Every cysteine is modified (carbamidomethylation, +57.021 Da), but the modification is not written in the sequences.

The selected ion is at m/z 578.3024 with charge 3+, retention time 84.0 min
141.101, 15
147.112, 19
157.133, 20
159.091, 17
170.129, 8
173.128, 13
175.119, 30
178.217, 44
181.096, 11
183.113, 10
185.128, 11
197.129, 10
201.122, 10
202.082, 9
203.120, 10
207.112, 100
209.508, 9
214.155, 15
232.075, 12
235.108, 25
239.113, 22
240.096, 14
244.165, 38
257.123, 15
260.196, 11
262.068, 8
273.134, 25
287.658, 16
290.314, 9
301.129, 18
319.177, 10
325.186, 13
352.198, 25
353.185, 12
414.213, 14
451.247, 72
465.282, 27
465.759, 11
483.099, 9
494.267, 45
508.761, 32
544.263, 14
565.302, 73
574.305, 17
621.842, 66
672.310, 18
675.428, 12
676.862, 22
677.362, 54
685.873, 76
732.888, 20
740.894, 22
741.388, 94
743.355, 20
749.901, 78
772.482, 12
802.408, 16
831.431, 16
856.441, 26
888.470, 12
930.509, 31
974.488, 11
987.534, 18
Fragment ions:
175.119  y1
574.305  y4
287.658  y4²⁺
802.408  y6
451.247  y7²⁺
508.761  y8²⁺
565.302  y9²⁺
621.842  y10²⁺
685.873  y11²⁺
749.901  y12²⁺
831.431  y13²⁺
235.108  b2
672.310  y5-NH3
676.862  y11-H2O²⁺
677.362  y11-NH3²⁺
740.894  y12-H2O²⁺
741.388  y12-NH3²⁺
207.112  a2
257.123  internal-QQ
Sequence: AYQQILDVLDENRR
Estimated confidence: 99%
Chemical formula: C74H121N23O25; Mass error: -2.9 ppm; Matched intensity: 54%; Bond coverage: 10 of 13; Taxon: Homo sapiens; Observed mass: 1731.885 Da

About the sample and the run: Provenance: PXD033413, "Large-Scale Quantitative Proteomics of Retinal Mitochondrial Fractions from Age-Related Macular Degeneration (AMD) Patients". This one is from Homo sapiens. Conditions of this sample: material: retinal pigment epithelium, organelle-enriched fraction; clinical group: no AMD (Minnesota Grading System stage 1). Cleavage enzyme: trypsin. Instrument = Orbitrap Fusion Lumos.